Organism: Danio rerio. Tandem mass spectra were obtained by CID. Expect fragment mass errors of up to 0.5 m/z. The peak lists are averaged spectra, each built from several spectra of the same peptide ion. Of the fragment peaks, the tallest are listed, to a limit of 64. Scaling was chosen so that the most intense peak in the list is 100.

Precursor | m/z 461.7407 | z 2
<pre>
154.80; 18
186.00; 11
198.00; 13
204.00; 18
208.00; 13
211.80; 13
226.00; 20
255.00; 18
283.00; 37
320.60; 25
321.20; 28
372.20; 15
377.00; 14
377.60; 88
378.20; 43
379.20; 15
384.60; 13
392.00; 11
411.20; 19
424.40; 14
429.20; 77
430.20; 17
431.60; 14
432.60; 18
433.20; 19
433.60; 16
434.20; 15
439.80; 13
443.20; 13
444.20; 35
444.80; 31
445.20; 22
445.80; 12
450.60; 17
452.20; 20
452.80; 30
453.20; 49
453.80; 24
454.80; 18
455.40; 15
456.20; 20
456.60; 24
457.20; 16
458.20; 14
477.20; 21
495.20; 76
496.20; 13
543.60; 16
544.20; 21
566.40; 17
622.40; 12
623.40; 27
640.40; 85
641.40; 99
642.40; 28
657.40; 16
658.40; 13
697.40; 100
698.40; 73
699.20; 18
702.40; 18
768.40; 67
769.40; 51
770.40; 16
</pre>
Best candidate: GPAGPNGPAGK
Reliability: 99%
Theoretical neutral mass: 921.4668 Da | Bond coverage: 7 of 10 | Residues the ladder does not order: P5-N6, P8-A9, G10-K11
Explained peaks:
* 204.00 = y2
* 226.00 = b3
* 283.00 = b4
* 372.20 = y4
* 429.20 = y5
* 430.20 = y5 iso1
* 433.20 = y10++
* 453.20 = precursor-H2O++
* 477.20 = b6-NH3
* 640.40 = y7
* 697.40 = y8
* 768.40 = y9